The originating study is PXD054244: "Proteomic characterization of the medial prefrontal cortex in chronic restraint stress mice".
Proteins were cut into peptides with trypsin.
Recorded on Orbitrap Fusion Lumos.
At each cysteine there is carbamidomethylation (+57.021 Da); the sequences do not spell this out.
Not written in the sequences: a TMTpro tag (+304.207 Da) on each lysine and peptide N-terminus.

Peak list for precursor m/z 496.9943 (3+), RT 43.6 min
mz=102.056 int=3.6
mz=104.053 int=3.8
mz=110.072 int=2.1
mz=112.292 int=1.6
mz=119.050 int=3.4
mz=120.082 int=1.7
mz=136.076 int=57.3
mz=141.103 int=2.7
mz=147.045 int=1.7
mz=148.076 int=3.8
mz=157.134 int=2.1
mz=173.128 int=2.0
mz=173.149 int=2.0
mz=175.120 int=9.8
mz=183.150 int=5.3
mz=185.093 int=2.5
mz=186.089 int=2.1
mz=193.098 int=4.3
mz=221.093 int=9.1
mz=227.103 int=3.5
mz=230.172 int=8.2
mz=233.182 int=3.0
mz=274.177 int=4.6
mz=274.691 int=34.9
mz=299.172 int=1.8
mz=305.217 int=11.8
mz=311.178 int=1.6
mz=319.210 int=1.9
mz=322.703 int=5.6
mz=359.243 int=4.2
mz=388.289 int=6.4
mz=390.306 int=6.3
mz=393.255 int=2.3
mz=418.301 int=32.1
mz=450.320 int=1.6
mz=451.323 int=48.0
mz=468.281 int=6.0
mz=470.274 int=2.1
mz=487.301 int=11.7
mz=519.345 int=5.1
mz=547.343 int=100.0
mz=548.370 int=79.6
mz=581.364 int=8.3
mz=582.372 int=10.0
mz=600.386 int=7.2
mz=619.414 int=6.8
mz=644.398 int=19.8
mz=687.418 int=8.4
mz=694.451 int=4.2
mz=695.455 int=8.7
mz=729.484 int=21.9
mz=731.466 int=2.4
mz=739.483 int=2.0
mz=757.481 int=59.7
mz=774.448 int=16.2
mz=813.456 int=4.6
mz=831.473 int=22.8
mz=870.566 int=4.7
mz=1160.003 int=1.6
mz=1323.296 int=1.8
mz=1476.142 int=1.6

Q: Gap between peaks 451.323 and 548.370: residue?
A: A gap of 97.047 fits proline (P), residue mass 97.053.

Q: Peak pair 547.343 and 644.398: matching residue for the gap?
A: The residue matching the gap of 97.055 is proline (P), residue mass 97.053.

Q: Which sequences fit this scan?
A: LEPLLAPK (confidence 99%)

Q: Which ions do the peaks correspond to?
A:
451.32	y1
548.37	y2
274.69	y2²⁺
619.41	y3
418.30	b1
547.34	b2
644.40	b3
757.48	b4
870.57	b5
390.31	a1
519.35	a2
729.48	a4
227.10	int. EP
102.06	Imm-E
305.22	tag ion

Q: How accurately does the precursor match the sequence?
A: Theoretical m/z = 496.9930, thus error = +2.6 ppm.

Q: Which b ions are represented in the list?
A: b1, b2, b3, b4 and b5.

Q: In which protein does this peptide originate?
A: Membrane-associated phosphatidylinositol transfer protein 1 (Pitpnm1, O35954), residues 739 to 746.

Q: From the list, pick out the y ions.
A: y1, y2 and y3.